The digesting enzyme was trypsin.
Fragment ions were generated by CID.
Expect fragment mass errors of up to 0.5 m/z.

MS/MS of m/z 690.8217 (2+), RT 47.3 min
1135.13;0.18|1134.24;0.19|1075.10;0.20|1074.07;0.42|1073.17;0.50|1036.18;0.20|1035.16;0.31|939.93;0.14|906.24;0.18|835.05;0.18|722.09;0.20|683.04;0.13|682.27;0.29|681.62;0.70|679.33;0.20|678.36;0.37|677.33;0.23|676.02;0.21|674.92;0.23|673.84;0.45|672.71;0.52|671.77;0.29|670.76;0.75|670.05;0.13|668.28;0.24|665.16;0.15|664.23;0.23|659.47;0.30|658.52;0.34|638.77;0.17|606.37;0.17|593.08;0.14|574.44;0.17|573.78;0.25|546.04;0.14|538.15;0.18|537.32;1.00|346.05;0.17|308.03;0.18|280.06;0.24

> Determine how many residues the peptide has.
Length: 12 residues.

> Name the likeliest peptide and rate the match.
M(ox)VVEALEAMDEK
How sure: 0.99

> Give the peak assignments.
  593.08 y5
  722.09 y6 +E
  835.05 y7 +L
  906.24 y8 +A
  1035.16 y9 +E
  1134.24 y10 +V
  346.05 b3 +M(ox)VV
  546.04 b5 +EA
  681.62 p-H2O²⁺
  1036.18 y9 M+1

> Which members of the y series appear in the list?
y5, y6, y7, y8, y9 and y10.